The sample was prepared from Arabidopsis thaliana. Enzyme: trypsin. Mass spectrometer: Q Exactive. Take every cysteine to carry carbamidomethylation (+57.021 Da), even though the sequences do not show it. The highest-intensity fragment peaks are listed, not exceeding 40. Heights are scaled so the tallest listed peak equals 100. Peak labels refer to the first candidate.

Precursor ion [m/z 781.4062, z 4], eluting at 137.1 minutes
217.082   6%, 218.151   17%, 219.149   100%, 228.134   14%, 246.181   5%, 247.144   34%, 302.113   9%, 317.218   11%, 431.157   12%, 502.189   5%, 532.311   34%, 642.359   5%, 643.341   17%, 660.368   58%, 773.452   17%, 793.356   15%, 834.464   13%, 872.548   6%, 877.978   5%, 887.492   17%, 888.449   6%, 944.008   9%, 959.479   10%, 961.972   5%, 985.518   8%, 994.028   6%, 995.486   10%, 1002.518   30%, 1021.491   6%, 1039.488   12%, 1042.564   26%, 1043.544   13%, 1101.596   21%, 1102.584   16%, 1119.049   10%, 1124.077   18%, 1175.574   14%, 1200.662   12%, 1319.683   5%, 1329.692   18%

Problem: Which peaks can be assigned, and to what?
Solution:
- 218.151: y2 +AK
- 317.218: y3 +V
- 532.311: y5 +SQ
- 660.368: y6 +Q
- 773.452: y7 +I
- 887.492: y8 +N
- 1002.518: y9 +D
- 1101.596: y10 +V
- 1200.662: y11 +V
- 1329.692: y12 +E
- 834.464: y15^2 +PLK
- 877.978: y16^2 +S
- 994.028: y18^2 +TM
- 1042.564: y19^2 +P
- 1124.077: y20^2 +Y
- 959.479: y25^3
- 247.144: b2 +FV
- 1039.488: b8
- 961.972: b16^2
- 1175.574: b20^2
- 642.359: y6-18
- 643.341: y6-17
- 985.518: y18-17^2
- 1021.491: b8-18
- 888.449: b15-18^2
- 219.149: a2
- 228.134: int NI
- 302.113: int WD
- 431.157: int WDE
- 502.189: int WDEA

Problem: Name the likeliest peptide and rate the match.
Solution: FVWDEAKYPTMSPLKEVVDNIQSQVAK
Conf.: firm, 99%